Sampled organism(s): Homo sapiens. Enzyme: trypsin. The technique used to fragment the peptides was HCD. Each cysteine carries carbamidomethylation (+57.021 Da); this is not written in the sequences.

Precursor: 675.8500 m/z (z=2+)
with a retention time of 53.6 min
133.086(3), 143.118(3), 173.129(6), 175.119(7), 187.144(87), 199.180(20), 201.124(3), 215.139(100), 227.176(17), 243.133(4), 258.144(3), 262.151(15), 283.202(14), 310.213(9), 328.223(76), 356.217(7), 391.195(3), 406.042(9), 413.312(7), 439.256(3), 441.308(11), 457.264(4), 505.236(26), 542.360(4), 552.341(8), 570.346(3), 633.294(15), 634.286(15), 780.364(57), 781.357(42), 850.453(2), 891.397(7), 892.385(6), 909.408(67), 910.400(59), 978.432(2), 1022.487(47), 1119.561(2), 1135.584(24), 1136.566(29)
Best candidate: TLLLEFQNESR selected as M+1
Confidence: highly likely, 90%
Modified residues: none; Chemical formula: C59H96N16O20; Theoretical neutral mass: 1348.6987 Da; Intensity explained: 75%; Protein: Tyrosine-protein phosphatase non-receptor type 12 (PTPN12, Q05209)
What each peak is: {"175.119": "y1", "262.151": "y2", "391.195": "y3", "505.236": "y4", "633.294": "y5", "780.364": "y6", "909.408": "y7", "1022.487": "y8", "1135.584": "y9", "215.139": "b2", "328.223": "b3", "441.308": "b4", "570.346": "b5", "891.397": "y7-H2O", "892.385": "y7-NH3", "310.213": "b3-H2O", "552.341": "b5-H2O", "187.144": "a2", "413.312": "a4", "199.180": "internal LL-CO", "227.176": "internal LL", "243.133": "internal LE", "356.217": "internal LLE"}